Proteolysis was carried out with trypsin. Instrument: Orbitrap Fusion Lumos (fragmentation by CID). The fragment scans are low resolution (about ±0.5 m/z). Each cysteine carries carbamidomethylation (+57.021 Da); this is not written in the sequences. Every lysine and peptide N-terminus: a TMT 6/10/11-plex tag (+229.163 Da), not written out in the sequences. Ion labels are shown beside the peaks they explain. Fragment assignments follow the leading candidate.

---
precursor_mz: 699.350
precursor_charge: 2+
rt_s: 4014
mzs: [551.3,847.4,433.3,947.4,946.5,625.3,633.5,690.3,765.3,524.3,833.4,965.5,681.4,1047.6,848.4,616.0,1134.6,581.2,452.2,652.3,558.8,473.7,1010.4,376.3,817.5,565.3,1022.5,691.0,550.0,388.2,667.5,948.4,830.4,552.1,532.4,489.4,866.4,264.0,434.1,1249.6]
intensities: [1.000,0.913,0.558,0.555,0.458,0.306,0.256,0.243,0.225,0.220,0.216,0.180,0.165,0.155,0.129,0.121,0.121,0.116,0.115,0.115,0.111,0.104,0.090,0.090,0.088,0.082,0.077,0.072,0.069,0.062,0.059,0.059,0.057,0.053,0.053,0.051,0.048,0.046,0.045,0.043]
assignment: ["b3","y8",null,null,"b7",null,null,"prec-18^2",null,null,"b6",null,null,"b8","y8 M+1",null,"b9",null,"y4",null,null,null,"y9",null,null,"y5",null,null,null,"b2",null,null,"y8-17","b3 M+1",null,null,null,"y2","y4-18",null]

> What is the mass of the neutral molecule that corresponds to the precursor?
Result 1396.685 Da; calc: (m/z − 1.00728) × 2.

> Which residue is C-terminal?
The residue is methionine (M).

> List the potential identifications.
SAYPGQITSNM
Probability correct: 0.99